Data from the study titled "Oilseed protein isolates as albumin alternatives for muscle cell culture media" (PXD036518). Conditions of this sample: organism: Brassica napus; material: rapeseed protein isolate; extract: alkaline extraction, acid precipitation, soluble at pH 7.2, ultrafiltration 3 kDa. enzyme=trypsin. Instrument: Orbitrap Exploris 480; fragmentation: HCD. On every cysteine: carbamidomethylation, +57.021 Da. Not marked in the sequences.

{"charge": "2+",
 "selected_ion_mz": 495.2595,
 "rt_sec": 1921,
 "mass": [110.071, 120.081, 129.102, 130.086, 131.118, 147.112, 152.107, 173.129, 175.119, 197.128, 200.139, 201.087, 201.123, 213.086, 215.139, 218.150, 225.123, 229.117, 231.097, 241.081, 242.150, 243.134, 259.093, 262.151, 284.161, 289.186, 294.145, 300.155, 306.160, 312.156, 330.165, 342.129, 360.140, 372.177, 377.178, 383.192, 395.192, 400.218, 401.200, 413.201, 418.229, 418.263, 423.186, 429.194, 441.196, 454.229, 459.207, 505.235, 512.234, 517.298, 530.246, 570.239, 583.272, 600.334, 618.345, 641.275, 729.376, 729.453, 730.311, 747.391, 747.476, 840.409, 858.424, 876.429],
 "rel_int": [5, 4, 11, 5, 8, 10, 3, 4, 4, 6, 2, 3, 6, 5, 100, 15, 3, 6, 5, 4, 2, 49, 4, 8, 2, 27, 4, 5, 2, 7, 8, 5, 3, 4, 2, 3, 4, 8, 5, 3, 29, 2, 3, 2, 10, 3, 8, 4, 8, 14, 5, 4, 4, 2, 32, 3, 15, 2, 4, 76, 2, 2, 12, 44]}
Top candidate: LEETVEAAK - very high
Modifications: none
Calculated monoisotopic mass: 988.5077 Da
Explained intensity: 82%
Backbone bonds with an ion: 8 of 8
Precursor neutral mass: 988.504 Da
Order taken from the database: none
Identified fragments: 147.112 (y1); 218.150 (y2); 289.186 (y3); 418.229 (y4); 517.298 (y5); 618.345 (y6); 747.391 (y7); 876.429 (y8); 243.134 (b2); 372.177 (b3); 129.102 (y1-H2O); 130.086 (y1-NH3); 200.139 (y2-H2O); 201.123 (y2-NH3); 400.218 (y4-H2O); 401.200 (y4-NH3); 600.334 (y6-H2O); 729.376 (y7-H2O); 858.424 (y8-H2O); 225.123 (b2-H2O); 215.139 (a2); 201.087 (internal EA); 213.086 (internal ET-H2O); 229.117 (internal VE); 231.097 (internal ET); 241.081 (internal EE-H2O); 259.093 (internal EE); 300.155 (internal VEA); 312.156 (internal ETV-H2O); 330.165 (internal ETV); 342.129 (internal EET-H2O); 360.140 (internal EET); 459.207 (internal EETV)